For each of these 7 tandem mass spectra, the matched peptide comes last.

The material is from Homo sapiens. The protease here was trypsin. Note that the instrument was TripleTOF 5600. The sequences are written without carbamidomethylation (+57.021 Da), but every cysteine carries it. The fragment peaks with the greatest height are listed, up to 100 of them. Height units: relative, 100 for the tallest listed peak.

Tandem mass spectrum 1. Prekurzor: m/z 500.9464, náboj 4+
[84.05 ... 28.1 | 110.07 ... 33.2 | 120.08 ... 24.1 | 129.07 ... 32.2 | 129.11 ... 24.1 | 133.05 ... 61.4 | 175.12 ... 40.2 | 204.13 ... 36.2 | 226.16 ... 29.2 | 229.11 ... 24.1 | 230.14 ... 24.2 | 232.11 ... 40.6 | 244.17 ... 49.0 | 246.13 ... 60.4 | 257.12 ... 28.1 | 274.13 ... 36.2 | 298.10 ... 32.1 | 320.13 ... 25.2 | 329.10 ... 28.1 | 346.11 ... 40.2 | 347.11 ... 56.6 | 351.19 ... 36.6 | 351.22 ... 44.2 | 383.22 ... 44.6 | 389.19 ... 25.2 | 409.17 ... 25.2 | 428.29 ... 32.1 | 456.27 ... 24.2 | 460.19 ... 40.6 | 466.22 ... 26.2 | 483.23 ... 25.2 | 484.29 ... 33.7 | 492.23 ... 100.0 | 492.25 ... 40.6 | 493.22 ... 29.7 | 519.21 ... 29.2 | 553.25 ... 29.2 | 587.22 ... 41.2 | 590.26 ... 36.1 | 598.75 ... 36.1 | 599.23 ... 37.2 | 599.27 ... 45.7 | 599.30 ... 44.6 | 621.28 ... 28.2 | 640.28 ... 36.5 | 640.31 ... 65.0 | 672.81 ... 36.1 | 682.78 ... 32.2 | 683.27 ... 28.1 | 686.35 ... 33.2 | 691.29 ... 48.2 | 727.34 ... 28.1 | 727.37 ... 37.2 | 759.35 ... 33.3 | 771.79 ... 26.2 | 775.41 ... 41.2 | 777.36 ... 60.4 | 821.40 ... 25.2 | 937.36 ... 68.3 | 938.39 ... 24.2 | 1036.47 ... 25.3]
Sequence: GECLCGQCVCHSSDFGK
Chance of being right: 0.90
Peak assignments: 110.07 Imm-H | 120.08 Imm-F | 133.05 Imm-C(cam) | 204.13 y2+ | 320.13 internal DFG | 329.10 b3-H2O+ | 347.11 b3+ | 389.19 y7++ | 460.19 b4+ | 553.25 y5+ | 598.75 y10++ | 640.31 y6+ | 682.78 y12-NH3++ | 691.29 y12++ | 759.35 y7-H2O+ | 777.36 y7+ | 1036.47 y9+

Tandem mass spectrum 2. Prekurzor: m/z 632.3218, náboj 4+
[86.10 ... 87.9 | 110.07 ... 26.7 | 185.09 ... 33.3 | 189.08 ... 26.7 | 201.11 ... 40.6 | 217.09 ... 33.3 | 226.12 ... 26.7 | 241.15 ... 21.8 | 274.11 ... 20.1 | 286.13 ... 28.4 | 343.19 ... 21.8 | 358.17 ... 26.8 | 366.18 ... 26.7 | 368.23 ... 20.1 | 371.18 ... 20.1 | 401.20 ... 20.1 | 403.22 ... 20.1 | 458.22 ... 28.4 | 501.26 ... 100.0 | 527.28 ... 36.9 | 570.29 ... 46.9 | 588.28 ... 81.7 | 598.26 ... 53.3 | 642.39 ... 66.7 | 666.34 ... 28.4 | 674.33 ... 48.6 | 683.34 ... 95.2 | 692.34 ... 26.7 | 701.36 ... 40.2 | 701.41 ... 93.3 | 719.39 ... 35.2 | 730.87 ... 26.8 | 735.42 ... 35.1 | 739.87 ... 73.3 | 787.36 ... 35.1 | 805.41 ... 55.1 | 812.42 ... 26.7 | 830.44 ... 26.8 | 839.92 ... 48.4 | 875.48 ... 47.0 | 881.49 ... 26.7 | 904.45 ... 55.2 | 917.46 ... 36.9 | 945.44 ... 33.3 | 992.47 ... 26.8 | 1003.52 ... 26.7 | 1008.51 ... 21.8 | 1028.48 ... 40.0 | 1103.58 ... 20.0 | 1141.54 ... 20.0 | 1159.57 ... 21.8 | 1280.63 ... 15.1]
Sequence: EVHSYLTDTLHSLISELSPQEK
Chance of being right: 0.90
Peak assignments: 86.10 Imm-L/I | 185.09 internal SP | 217.09 internal TD | 366.18 b3+ | 501.26 y4+ | 570.29 y5-H2O+ | 598.26 b5-H2O+ | 683.34 b12-H2O++ | 692.34 b12++ | 739.87 b13-H2O++ | 805.41 b14++ | 812.42 y7-H2O+ | 830.44 y7+ | 839.92 b15-H2O++ | 904.45 b16-H2O++ | 917.46 y8+ | 945.44 b8+ | 1028.48 b9-H2O+ | 1141.54 b10-H2O+ | 1159.57 b10+

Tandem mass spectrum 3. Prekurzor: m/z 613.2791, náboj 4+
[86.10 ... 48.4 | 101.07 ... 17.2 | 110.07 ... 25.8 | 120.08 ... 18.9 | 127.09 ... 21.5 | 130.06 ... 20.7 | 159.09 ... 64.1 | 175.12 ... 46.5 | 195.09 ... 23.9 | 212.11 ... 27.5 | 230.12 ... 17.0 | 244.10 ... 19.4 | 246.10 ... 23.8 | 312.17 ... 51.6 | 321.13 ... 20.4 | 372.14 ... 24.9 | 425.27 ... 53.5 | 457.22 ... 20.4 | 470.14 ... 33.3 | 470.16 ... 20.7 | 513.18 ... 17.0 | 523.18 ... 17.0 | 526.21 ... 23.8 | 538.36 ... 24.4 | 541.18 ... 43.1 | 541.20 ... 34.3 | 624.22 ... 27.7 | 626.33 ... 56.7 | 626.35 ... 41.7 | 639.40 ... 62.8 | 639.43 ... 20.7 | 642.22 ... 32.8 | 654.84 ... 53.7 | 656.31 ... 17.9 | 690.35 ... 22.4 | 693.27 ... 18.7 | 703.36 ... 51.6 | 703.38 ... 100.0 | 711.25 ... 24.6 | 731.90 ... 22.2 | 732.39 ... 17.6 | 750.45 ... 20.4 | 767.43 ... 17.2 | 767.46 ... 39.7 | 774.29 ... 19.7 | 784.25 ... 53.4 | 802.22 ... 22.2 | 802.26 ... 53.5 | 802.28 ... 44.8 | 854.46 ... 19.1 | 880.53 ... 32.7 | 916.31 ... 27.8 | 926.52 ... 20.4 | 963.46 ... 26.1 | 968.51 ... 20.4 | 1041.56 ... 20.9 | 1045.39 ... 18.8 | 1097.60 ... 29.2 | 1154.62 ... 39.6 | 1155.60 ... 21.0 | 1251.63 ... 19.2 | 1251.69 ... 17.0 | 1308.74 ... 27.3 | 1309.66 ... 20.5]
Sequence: HGCDATCWGPGPGGCLQTLLHR
Chance of being right: 0.99
Peak assignments: 86.10 Imm-L/I | 101.07 Imm-Q | 110.07 Imm-H | 159.09 Imm-W | 175.12 y1+ | 195.09 b2+ | 312.17 y2+ | 425.27 y3+ | 470.14 b4+ | 523.18 b9++ | 541.18 b5+ | 624.22 b6-H2O+ | 626.33 y11++ | 639.40 y5+ | 642.22 b6+ | 654.84 y12++ | 703.38 y13++ | 767.46 y6+ | 784.25 b7-H2O+ | 802.26 b7+ | 880.53 y7+ | 1097.60 y9+ | 1154.62 y10+

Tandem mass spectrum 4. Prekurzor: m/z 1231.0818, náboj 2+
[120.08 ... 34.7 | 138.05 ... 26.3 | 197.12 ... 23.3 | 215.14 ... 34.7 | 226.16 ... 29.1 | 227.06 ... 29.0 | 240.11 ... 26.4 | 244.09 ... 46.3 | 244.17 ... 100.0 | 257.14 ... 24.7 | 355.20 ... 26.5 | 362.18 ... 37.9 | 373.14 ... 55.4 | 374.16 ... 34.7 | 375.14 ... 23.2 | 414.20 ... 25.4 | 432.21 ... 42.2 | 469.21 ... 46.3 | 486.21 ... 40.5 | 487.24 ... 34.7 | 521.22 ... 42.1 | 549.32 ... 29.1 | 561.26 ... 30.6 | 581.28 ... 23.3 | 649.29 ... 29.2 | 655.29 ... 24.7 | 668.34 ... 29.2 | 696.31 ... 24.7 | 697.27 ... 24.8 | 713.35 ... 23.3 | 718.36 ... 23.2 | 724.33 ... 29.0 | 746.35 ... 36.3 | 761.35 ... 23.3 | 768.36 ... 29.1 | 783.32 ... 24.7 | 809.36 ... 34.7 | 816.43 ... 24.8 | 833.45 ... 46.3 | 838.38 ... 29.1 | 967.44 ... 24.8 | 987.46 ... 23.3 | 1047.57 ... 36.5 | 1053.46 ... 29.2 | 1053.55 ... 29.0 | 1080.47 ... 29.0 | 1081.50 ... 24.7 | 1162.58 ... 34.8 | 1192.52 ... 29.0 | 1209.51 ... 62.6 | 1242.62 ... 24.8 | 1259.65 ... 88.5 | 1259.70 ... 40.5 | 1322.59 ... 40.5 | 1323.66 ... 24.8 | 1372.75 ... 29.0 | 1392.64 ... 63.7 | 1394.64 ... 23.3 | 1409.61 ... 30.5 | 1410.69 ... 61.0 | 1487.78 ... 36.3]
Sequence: DQELYFFHELSPGSCFFLPK
Chance of being right: 0.90
Peak assignments: 120.08 Imm-F | 226.16 y2-H2O+ | 244.09 b2+ | 244.17 y2+ | 355.20 internal LSPG | 373.14 b3+ | 649.29 b5+ | 696.31 b11-H2O++ | 1080.47 b8+ | 1209.51 b9+ | 1322.59 b10+

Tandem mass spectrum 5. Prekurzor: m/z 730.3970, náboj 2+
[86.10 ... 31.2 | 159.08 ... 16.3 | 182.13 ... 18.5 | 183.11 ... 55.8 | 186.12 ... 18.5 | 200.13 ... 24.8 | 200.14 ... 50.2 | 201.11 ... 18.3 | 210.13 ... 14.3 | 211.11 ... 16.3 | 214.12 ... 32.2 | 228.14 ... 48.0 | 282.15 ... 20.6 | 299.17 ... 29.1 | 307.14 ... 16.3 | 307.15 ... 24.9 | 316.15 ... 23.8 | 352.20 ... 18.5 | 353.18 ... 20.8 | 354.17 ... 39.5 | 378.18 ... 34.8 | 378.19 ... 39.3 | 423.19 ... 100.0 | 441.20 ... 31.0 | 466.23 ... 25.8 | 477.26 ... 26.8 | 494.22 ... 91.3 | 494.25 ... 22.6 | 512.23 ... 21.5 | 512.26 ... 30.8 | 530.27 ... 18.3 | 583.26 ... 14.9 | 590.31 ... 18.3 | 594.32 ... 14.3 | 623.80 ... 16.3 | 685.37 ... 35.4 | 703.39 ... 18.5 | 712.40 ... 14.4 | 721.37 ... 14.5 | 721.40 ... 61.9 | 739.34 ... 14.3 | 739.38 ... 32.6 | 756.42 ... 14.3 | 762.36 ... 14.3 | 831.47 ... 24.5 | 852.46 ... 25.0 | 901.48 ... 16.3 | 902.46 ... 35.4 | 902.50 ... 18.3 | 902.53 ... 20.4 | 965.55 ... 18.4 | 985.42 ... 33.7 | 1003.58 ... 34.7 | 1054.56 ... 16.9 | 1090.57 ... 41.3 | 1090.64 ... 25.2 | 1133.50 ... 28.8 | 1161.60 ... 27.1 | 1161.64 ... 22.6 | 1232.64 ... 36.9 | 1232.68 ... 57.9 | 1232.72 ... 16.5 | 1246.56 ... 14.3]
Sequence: QVAASTAQLLVACK
Chance of being right: 0.99
Peak assignments: 86.10 Imm-L/I | 200.13 a2+ | 210.13 b2-H2O+ | 211.11 b2-NH3+ | 228.14 b2+ | 282.15 b3-NH3+ | 299.17 b3+ | 307.14 y2+ | 352.20 b4-H2O+ | 353.18 b4-NH3+ | 378.18 y3+ | 477.26 y4+ | 721.40 precursor-H2O++ | 739.38 b8-H2O+ | 831.47 y7+ | 852.46 b9-H2O+ | 902.50 y8+ | 965.55 b10-H2O+ | 1003.58 y9+ | 1090.57 y10+ | 1161.64 y11+ | 1232.68 y12+

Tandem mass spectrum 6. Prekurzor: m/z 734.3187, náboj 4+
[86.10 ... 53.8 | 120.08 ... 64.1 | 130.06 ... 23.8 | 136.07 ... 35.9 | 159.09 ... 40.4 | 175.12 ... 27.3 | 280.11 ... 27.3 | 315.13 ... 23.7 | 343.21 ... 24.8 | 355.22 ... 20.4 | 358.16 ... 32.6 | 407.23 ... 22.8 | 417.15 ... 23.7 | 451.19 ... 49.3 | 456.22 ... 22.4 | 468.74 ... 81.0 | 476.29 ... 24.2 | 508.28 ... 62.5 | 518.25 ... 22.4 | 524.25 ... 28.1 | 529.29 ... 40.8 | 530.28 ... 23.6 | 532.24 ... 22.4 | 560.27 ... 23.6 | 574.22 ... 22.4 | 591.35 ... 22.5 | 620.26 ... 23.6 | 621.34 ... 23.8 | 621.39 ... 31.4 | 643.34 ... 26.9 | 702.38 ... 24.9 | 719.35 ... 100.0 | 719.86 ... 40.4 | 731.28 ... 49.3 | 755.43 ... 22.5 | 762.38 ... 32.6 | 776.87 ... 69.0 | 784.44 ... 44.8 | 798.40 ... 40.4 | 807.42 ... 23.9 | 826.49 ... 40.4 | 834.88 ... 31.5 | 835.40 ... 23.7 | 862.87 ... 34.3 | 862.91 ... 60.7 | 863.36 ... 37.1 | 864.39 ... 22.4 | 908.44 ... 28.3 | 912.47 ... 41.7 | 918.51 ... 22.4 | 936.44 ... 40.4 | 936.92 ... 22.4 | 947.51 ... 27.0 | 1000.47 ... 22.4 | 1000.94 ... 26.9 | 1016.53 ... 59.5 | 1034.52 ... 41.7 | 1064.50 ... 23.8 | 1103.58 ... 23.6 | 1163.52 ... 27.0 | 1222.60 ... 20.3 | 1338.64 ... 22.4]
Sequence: MCINTEWGAFGDDGSLEDIRTEFDR
Chance of being right: 0.90
Peak assignments: 86.10 Imm-L/I | 120.08 Imm-F | 159.09 Imm-W | 175.12 y1+ | 468.74 y7++ | 518.25 y13+++ | 620.26 b5+ | 719.35 y12++ | 731.28 b6-H2O+ | 776.87 y13++ | 862.87 y15++ | 936.44 y16++ | 1000.47 y18++ | 1163.52 y9-NH3+

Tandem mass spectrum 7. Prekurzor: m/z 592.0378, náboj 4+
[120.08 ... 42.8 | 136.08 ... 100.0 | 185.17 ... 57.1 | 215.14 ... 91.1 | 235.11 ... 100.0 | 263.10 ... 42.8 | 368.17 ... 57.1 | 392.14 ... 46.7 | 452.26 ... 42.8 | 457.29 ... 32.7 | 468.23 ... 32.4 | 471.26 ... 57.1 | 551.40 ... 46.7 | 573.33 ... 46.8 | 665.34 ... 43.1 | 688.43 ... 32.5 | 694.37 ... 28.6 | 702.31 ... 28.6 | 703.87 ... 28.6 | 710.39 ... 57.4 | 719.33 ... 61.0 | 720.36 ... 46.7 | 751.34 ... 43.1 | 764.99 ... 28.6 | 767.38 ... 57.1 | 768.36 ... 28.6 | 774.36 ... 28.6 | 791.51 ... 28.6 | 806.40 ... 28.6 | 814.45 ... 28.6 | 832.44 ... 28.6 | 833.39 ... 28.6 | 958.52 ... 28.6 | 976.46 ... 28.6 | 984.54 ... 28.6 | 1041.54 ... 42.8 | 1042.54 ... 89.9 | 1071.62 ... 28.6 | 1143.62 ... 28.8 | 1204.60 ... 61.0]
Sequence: DFELDVLEEAYTTEHWLVR
Chance of being right: 0.90
Peak assignments: 120.08 Imm-F | 136.08 Imm-Y | 235.11 a2+ | 263.10 b2+ | 392.14 b3+ | 719.33 b6+ | 767.38 y12++ | 1041.54 y8+ | 1204.60 y9+